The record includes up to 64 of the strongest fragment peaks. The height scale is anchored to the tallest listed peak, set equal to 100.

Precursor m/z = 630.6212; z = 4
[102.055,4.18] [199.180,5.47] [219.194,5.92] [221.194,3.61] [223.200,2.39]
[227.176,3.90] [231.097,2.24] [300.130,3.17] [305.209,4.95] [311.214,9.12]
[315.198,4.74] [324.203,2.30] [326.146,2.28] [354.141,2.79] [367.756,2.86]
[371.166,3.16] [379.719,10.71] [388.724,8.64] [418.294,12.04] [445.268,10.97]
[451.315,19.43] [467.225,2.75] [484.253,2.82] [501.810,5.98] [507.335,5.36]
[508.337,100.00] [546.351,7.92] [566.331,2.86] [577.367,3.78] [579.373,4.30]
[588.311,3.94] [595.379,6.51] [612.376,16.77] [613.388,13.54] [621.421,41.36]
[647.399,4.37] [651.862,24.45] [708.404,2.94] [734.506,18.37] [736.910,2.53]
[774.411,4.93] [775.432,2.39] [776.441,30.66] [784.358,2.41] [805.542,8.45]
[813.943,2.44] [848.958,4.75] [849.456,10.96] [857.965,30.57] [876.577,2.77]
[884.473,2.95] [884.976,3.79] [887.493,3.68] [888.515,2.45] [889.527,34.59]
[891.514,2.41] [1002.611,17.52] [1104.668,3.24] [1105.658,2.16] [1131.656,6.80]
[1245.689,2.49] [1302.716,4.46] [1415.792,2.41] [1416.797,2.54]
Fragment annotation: y1 (451.315), y2 (508.337), y3 (621.421), y3++ (311.214), y4 (734.506), y4++ (367.756), y5 (805.542), y6 (876.577), y9 (1104.668), b1 (418.294), b2 (546.351), b3 (647.399), b4 (776.441), b5 (889.527), b6 (1002.611), b7 (1131.656), b8 (1245.689), b9 (1302.716), b10 (1415.792), internal LI-CO (199.180), internal LI (227.176), internal TE (231.097), internal GGNA (300.130), imm(E) (102.055), intact tag (305.209), b10 isotope (1416.797)
Top candidate: [iTRAQ8plex]-IQTELIENGLGGNAALLGK[iTRAQ8plex]
P(correct): 99%
Modifications: an iTRAQ 8-plex tag on the N-terminus and an iTRAQ 8-plex tag on K19 | Calculated mass: 2518.4580 Da | Share of listed intensity explained: 61% | Bond coverage: 16 of 18 | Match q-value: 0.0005 | Protein: Uncharacterized protein (PTTT1_LOCUS34323, A0A8J9SD87) | Location: 287-305 | Observed mass: 2518.456 Da | Order not shown by the fragments: G11-N13

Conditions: Source organism: Phaeodactylum tricornutum. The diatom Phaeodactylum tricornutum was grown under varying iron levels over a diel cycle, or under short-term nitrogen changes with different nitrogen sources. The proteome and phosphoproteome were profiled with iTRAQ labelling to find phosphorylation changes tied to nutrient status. Recorded for this sample: material: cells. Protein digestion was performed with trypsin. The measurements were made on LTQ Orbitrap Velos.